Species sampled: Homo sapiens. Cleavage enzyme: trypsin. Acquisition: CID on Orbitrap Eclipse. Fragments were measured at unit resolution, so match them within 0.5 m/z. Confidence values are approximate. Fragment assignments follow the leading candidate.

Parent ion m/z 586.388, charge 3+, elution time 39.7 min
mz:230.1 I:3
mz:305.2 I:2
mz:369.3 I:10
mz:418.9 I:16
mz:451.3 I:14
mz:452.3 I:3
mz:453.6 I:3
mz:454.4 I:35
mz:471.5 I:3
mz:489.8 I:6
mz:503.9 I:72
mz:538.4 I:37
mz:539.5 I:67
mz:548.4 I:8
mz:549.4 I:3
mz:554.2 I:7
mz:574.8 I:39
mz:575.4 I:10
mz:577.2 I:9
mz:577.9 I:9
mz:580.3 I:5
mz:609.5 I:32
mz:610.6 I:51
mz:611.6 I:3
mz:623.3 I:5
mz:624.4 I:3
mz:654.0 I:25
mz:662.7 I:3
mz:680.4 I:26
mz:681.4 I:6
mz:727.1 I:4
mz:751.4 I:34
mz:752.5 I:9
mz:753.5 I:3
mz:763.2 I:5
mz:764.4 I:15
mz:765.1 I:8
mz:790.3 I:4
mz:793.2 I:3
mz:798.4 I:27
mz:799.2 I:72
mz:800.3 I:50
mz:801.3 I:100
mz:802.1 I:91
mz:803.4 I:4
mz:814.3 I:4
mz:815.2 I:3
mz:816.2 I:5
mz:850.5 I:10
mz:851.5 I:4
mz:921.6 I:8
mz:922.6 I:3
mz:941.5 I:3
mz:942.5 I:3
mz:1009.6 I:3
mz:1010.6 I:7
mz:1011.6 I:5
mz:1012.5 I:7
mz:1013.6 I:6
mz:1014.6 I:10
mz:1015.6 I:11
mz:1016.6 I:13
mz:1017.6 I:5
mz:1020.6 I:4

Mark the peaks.
451.3 y1 +K(+304.21)
538.4 y2 +S
609.5 y3 +A
305.2 y3²⁺
680.4 y4 +A
751.4 y5 +A
850.5 y6 +V
921.6 y7 +A
1020.6 y8 +V
369.3 b1²⁺ +(+304.21)-K(+304.21)
418.9 b2²⁺ +V
454.4 b3²⁺ +A
503.9 b4²⁺ +V
539.5 b5²⁺ +A
574.8 b6²⁺ +A
610.6 b7²⁺ +A
654.0 b8²⁺ +S
681.4 y4 M+1
752.5 y5 M+1
851.5 y6 M+1
922.6 y7 M+1

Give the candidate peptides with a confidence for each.
(+304.21)-K(+304.21)VAVAAASK(+304.21)
Chance of being right: 99%

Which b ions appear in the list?
b1, b2, b3, b4, b5, b6, b7 and b8.

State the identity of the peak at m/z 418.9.
What appears at m/z 418.9 is b2²⁺, namely the first 2 residues (KV), charge 2+.